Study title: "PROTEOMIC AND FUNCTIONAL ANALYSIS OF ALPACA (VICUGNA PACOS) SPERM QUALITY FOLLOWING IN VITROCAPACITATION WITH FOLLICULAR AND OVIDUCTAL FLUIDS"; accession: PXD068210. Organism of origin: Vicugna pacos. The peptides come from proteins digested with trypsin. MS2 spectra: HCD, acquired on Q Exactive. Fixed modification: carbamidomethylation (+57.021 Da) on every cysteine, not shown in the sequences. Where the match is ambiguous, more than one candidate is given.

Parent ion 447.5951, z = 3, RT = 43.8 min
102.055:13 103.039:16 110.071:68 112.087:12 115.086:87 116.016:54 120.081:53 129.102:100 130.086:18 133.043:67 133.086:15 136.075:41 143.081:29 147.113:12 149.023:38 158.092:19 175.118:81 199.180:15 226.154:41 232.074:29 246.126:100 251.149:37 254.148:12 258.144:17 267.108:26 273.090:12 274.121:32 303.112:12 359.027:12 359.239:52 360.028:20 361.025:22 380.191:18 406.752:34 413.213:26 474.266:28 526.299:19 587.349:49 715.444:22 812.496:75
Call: AACLLPKIDALR, probability 0.99
Modified residues: only the fixed ones; Backbone bonds with an ion: 8 of 11; From protein: Albumin (ALB, A0A6I9IHM8); Observed mass: 1339.763 Da
Interpreted peaks: 112.087 imm(R-NH3), 115.086 a2, 133.043 imm(C(cam)), 143.081 b2, 158.092 y1-NH3, 175.118 y1, 303.112 b3, 359.239 y3, 406.752 y7²⁺, 474.266 y4, 587.349 y5, 715.444 y6, 812.496 y7